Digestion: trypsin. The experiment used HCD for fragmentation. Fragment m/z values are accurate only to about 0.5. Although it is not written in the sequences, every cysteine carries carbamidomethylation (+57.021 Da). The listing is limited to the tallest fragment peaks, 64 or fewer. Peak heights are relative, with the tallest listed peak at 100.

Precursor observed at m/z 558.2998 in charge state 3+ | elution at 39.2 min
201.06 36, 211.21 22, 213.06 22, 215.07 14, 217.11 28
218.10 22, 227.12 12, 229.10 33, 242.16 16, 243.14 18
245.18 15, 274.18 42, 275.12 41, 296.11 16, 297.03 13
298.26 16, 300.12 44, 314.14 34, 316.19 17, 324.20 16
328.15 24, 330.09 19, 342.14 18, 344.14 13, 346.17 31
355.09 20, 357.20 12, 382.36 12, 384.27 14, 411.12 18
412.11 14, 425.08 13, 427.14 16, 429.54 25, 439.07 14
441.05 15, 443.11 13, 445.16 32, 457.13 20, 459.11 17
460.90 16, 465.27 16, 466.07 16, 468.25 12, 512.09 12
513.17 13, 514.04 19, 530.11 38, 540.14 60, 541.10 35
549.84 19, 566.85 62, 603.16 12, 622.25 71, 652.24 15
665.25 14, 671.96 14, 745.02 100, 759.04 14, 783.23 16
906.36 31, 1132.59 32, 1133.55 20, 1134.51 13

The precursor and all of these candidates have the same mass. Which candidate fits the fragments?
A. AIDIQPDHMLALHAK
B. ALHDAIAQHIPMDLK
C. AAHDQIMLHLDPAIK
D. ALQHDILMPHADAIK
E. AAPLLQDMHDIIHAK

Selected: A, AIDIQPDHMLALHAK. Match counts for b and y ions: 13 for A, 4 for B, 5 for C, 3 for D and 6 for E.

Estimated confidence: 99%
Labelled peaks:
201.06  y2-NH3
218.10  y2
300.12  b3
346.17  y9+++
355.09  y3
460.90  y8++
468.25  y4
566.85  y10++
603.16  b11++
652.24  y6
745.02  y13++
1132.59  y10
1133.55  y10 isotope